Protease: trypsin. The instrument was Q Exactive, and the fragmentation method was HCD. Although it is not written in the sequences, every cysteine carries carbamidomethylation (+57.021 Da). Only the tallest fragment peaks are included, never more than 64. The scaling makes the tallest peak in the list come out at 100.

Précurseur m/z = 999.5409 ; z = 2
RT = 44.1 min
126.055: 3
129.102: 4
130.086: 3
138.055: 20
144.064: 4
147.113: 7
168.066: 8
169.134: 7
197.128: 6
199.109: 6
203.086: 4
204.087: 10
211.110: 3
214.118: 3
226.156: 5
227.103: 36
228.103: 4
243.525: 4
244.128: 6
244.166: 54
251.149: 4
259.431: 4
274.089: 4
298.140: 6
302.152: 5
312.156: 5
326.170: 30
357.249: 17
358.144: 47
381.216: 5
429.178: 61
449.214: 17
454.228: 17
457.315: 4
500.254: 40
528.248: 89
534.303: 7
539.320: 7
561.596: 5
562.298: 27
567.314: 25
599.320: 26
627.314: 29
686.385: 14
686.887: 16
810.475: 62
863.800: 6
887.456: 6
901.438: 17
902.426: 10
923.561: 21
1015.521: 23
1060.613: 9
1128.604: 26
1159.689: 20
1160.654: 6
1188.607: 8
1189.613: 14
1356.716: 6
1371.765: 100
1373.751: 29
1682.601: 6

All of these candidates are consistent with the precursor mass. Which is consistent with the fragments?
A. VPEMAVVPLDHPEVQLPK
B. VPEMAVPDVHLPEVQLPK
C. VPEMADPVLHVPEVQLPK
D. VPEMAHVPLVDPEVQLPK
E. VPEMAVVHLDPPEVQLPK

Result: B, VPEMAVPDVHLPEVQLPK. b and y ion matches: 11 for A, 14 for B, 9 for C, 8 for D and 11 for E.

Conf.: 99%
Peak assignments:
y12	1371.765
b5	528.248
y7	810.475
internal PEMA	429.178
y2	244.166
internal PEM	358.144
a5	500.254
internal PE	227.103
b3	326.170
b6	627.314
internal PDVHL	562.298
a6	599.320
internal PEVQL	567.314
y8	923.561
y10	1159.689
y3	357.249
internal PDVH	449.214
internal PEVQ	454.228
y12^2 13C	686.887
y12^2	686.385
y9	1060.613
b11	1188.607
y1	147.113
a2	169.134
b2	197.128
internal PE-CO	199.109
y2-H2O	226.156
internal VPD	312.156
internal MAV	302.152
internal HL	251.149
internal MA	203.086
y1-H2O	129.102
y1-NH3	130.086